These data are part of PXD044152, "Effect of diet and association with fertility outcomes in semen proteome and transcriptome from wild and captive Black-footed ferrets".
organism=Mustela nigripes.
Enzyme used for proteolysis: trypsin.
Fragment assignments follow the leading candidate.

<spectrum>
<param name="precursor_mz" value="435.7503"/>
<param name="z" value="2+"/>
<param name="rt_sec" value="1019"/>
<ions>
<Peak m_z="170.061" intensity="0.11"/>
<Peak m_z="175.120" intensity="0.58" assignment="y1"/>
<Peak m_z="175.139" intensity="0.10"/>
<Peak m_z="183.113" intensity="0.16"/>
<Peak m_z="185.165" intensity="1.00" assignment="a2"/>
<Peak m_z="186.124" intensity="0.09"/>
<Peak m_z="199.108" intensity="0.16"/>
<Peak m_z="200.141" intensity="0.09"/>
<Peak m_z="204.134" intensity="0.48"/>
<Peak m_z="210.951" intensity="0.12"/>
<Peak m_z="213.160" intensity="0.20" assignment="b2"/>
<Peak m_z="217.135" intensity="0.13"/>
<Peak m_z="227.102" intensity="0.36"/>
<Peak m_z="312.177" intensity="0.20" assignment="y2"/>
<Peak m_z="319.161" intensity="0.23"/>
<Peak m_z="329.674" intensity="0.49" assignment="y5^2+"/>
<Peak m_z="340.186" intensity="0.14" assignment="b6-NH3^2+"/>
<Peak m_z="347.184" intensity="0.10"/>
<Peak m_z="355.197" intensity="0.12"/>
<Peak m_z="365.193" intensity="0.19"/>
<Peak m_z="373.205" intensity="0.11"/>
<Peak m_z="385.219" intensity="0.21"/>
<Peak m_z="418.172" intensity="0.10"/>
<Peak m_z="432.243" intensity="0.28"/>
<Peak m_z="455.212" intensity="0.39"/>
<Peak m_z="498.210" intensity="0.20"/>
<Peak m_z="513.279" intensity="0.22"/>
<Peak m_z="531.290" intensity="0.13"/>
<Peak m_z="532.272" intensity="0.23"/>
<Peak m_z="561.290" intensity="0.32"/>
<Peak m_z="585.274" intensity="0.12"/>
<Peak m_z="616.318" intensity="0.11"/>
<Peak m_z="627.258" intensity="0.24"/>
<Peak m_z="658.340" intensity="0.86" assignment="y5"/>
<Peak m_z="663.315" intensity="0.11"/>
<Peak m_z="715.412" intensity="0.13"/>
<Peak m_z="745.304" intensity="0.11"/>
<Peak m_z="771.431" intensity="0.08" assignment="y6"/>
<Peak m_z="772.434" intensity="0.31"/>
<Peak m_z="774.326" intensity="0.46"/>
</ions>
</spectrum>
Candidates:
1. VLQFAHR | 80%
Neutral mass: 869.486 Da